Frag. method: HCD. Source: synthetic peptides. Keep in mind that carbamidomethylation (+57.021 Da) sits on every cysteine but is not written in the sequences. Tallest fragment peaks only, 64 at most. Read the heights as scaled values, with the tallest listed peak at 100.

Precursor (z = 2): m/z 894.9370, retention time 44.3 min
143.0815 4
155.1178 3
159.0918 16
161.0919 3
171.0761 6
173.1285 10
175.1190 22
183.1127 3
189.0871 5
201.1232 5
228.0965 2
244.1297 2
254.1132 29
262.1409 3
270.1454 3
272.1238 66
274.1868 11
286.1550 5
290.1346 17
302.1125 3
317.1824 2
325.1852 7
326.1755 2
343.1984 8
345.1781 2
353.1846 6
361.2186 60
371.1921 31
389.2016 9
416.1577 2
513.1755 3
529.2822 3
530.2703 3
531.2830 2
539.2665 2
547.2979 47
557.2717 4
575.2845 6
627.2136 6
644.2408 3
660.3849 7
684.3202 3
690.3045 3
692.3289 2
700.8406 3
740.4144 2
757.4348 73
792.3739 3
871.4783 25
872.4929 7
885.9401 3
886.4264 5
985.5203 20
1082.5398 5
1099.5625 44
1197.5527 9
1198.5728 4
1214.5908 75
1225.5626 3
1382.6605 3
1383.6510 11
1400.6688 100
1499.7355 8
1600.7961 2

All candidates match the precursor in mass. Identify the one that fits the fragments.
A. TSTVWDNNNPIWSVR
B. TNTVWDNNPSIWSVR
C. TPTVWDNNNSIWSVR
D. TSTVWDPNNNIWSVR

Answer: A (TSTVWDNNNPIWSVR). The number of matched b and y ions is 19 for A, 5 for B, 5 for C and 16 for D.

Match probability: 99%
Explained peaks:
175.1190  y1
274.1868  y2
361.2186  y3
547.2979  y4
660.3849  y5
757.4348  y6
871.4783  y7
985.5203  y8
1099.5625  y9
1214.5908  y10
1400.6688  y11
700.8406  y11(2+)
1499.7355  y12
1600.7961  y13
189.0871  b2
290.1346  b3
389.2016  b4
575.2845  b5
690.3045  b6
529.2822  y4-H2O
530.2703  y4-NH3
740.4144  y6-NH3
1082.5398  y9-NH3
1197.5527  y10-NH3
1382.6605  y11-H2O
1383.6510  y11-NH3
692.3289  y11-NH3(2+)
171.0761  b2-H2O
272.1238  b3-H2O
371.1921  b4-H2O
557.2717  b5-H2O
161.0919  a2
262.1409  a3
886.4264  p-NH3(2+)
173.1285  int TV-CO
183.1127  int TV-H2O
201.1232  int TV
286.1550  int VW
302.1125  int WD
325.1852  int NPI
416.1577  int WDN
159.0918  imm. W